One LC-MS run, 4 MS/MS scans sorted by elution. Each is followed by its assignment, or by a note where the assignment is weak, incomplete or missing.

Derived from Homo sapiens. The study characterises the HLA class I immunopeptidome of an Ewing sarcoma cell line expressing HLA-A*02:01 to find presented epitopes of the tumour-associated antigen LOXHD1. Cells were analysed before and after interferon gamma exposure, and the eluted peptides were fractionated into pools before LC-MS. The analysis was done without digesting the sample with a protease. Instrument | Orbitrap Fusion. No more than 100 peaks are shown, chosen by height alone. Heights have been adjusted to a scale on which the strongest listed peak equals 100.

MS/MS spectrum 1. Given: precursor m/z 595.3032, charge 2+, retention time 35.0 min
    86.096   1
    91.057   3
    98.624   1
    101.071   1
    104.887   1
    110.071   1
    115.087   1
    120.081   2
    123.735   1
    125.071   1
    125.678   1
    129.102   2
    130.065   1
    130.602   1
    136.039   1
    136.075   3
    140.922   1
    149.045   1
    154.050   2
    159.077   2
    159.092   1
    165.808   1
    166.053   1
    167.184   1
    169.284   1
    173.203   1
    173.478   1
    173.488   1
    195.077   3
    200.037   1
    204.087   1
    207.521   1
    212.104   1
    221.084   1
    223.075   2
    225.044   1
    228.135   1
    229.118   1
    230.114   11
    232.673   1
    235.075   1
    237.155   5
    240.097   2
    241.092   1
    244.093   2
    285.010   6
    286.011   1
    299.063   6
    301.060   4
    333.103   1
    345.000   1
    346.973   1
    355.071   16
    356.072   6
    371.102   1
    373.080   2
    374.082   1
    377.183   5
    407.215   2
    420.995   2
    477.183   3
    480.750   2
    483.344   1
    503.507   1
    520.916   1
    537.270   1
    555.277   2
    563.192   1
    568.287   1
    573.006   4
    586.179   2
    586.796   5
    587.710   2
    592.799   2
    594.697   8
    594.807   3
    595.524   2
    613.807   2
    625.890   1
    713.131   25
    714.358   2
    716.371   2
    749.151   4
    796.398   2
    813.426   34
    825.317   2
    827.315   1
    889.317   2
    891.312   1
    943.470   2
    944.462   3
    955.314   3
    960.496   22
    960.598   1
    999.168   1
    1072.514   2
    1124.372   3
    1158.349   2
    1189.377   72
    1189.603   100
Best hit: TQFPGREQQV
ID confidence: 0.95
Molecular formula: C51H80N16O17 | Theoretical neutral mass: 1188.5887 Da | Cleavages seen: 5 of 9 | Organism: Homo sapiens
Explained peaks:
- 716.371: y6
- 813.426: y7
- 407.215: y7²⁺
- 960.496: y8
- 480.750: y8²⁺
- 230.114: b2
- 377.183: b3
- 944.462: b8
- 1072.514: b9
- 228.135: y2-H2O
- 229.118: y2-NH3
- 796.398: y7-NH3
- 943.470: y8-NH3
- 212.104: b2-H2O
- 586.796: p-NH3²⁺
- 1189.603: p
- 568.287: internal PGREQ
- 101.071: immonium Q
- 120.081: immonium F

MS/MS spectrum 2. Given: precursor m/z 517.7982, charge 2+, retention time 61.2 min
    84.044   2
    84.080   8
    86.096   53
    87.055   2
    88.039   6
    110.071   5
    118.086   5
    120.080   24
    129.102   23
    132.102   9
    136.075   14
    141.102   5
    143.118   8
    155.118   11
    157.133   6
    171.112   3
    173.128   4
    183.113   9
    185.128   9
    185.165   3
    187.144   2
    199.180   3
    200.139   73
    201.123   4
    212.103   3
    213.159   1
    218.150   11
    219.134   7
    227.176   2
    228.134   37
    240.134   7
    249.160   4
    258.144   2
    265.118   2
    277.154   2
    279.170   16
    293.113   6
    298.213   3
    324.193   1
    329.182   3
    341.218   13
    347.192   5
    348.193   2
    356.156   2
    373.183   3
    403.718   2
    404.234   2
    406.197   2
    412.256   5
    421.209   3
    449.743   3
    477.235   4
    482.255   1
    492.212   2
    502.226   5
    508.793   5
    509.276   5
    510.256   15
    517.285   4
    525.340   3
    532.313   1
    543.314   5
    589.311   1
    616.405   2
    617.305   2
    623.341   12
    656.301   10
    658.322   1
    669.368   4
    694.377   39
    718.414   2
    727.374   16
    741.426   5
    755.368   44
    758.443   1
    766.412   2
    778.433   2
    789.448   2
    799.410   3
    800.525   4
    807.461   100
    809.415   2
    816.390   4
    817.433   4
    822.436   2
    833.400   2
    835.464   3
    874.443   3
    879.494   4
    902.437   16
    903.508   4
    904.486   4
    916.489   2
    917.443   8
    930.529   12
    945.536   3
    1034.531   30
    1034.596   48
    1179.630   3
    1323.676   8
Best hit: NIIAIYEKA
ID confidence: 0.99
Molecular formula: C48H79N11O14 | Theoretical neutral mass: 1033.5808 Da | Cleavages seen: 7 of 8 | Organism: Homo sapiens
Explained peaks:
- 218.150: y2
- 347.192: y3
- 510.256: y4
- 623.341: y5
- 694.377: y6
- 807.461: y7
- 404.234: y7²⁺
- 228.134: b2
- 341.218: b3
- 412.256: b4
- 525.340: b5
- 945.536: b8
- 201.123: y2-NH3
- 329.182: y3-H2O
- 789.448: y7-H2O
- 324.193: b3-NH3
- 87.055: a1
- 200.139: a2
- 508.793: p-H2O²⁺
- 157.133: internal IA-CO
- 185.128: internal IA
- 199.180: internal II-CO
- 227.176: internal II
- 249.160: internal IY-CO
- 265.118: internal YE-CO
- 277.154: internal IY
- 293.113: internal YE
- 298.213: internal IIA
- 348.193: internal AIY
- 406.197: internal IYE
- 421.209: internal YEK
- 477.235: internal AIYE
- 84.044: immonium E-H2O
- 84.080: immonium K-NH3
- 86.096: immonium L/I
- 136.075: immonium Y
Likely also present: GISSM[+15.9949]PNITV, 2+, precursor 517.76. Ions: y1 118.086, b2 171.112, y2 219.134, b3 258.144, b5 492.212, y5 543.314, b8 816.390, b9 917.443

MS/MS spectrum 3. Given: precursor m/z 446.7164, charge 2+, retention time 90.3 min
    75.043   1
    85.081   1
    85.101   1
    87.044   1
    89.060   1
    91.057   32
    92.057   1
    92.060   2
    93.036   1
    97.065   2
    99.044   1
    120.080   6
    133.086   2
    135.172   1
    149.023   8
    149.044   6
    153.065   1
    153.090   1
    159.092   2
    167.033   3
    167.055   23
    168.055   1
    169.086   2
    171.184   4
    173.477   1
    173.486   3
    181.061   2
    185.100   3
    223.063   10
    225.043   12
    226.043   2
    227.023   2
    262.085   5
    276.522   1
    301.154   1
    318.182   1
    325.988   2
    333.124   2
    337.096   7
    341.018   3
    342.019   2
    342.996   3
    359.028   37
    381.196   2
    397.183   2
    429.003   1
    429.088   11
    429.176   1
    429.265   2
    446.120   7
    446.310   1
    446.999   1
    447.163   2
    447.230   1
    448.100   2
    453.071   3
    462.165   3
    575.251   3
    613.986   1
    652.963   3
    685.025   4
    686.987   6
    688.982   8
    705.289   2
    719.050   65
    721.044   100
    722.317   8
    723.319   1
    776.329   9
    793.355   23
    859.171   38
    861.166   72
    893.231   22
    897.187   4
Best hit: not identified

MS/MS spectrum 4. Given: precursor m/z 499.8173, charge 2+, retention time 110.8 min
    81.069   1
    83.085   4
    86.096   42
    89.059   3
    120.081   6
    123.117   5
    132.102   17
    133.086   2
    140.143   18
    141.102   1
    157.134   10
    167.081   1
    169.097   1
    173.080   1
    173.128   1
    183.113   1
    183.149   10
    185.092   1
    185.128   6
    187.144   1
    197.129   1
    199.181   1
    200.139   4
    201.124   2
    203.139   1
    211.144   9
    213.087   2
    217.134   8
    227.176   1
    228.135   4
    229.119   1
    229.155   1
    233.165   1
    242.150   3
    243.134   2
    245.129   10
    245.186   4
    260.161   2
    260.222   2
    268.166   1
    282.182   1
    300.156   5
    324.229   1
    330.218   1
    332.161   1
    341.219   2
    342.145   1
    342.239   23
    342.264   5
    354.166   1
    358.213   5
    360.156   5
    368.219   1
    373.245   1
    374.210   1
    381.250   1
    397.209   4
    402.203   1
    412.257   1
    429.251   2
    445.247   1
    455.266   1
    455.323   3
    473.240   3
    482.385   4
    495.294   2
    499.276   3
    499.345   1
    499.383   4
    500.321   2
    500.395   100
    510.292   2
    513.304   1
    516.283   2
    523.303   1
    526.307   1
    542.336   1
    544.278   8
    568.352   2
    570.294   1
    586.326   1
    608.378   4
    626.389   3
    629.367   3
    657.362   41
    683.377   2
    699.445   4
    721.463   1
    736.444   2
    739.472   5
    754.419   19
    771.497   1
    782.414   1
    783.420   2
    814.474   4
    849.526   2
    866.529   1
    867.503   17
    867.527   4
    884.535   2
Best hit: NILATIIQL
ID confidence: 0.95
Molecular formula: C46H83N11O13 | Theoretical neutral mass: 997.6172 Da | Cleavages seen: 7 of 8 | Organism: Homo sapiens
Explained peaks:
- 132.102: y1
- 260.161: y2
- 373.245: y3
- 771.497: y7
- 228.135: b2
- 341.219: b3
- 412.257: b4
- 513.304: b5
- 626.389: b6
- 739.472: b7
- 867.527: b8
- 242.150: y2-H2O
- 243.134: y2-NH3
- 495.294: b5-H2O
- 608.378: b6-H2O
- 721.463: b7-H2O
- 849.526: b8-H2O
- 200.139: a2
- 86.096: immonium L/I